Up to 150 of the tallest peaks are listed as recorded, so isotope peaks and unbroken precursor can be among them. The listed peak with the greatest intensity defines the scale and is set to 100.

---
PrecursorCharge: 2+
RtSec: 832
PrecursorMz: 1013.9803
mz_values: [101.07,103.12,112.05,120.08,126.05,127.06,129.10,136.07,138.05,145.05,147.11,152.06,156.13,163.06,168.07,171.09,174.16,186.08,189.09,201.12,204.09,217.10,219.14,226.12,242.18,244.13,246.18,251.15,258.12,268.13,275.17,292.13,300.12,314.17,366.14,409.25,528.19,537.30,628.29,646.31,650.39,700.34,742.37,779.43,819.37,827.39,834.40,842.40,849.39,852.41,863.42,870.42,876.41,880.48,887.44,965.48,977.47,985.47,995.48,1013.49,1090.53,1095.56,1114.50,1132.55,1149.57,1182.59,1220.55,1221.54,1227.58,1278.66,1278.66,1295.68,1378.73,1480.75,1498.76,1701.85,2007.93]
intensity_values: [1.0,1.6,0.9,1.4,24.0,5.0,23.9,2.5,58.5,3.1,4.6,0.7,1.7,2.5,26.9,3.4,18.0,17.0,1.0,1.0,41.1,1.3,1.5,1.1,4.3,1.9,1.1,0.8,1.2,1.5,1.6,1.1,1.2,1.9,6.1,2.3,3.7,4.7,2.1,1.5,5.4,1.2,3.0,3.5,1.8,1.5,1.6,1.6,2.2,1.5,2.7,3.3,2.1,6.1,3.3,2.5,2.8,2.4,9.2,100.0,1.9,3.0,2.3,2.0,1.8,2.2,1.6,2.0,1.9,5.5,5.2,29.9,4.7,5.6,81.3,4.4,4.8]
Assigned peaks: 246.18: y2 +VK, 409.25: y3 +Y, 537.30: y4 +Q, 650.39: y5 +L, 779.43: y6 +E, 880.48: y7 +T, 1095.56: y9 +NT, 1182.59: y10 +S, 201.12: b2 +LS, 646.31: b6, 887.44: b8 +LQ, 1149.57: b10 +YV, 129.10: y1-18, 628.29: b6-18, 742.37: b7-17, 870.42: b8-17, 1132.55: b10-17, 138.05: oxonium HexNAc fragment, 168.07: oxonium HexNAc-2H2O, 186.08: oxonium HexNAc-H2O, 204.09: oxonium HexNAc, 366.14: oxonium HexHexNAc, 528.19: oxonium Hex2HexNAc, 1295.68: Y0, 1498.76: Y1, 1701.85: Y2, 292.13: internal QY, 101.07: Imm-Q
Peptide matches: {"LSN(HexNAc2Hex2)TTELQYVK selected as M+1": "90%"}
Mods: an N-glycan of composition HexNAc2Hex2 on N3
Formula: C85H140N16O40
Measured neutral mass: 2025.946 Da (M+1 peak)

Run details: The proteins were cleaved with trypsin.